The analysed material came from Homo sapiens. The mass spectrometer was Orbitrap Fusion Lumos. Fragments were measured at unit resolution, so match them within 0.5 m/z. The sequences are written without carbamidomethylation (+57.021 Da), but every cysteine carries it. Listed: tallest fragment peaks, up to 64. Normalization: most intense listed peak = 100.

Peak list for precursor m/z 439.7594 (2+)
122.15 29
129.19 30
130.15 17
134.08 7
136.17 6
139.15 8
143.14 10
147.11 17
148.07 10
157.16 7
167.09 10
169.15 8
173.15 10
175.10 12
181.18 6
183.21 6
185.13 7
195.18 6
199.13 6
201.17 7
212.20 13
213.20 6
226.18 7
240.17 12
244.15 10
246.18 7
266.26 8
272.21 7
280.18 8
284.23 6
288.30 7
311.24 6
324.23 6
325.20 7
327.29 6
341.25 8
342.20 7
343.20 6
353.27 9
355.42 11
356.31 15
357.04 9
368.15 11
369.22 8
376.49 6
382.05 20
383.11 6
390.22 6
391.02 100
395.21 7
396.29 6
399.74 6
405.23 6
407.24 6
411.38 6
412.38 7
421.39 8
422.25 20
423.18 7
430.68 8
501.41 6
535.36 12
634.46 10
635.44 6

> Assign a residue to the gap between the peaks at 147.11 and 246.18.
They sit 99.07 apart, and that matches valine (V) (residue mass 99.07).

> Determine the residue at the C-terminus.
It is lysine (K).

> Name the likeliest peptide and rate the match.
T(+79.97)KPILVK, almost certain

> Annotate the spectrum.
147.11 y1
246.18 y2
407.24 b3
129.19 y1-H2O
341.25 y3-H2O
212.20 b2-H3PO4
390.22 b3-NH3
422.25 b4-H3PO4
535.36 b5-H3PO4
634.46 b6-H3PO4
391.02 p-H3PO4^2
430.68 p-H2O^2
423.18 b4-H3PO4 M+1

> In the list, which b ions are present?
b3.

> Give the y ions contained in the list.
y1 and y2.

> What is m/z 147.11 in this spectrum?
Identity of m/z 147.11: y1 - the last residue (K), charge 1+.

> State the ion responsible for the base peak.
What appears at m/z 391.02 is p-H3PO4^2, namely the whole peptide after loss of phosphoric acid.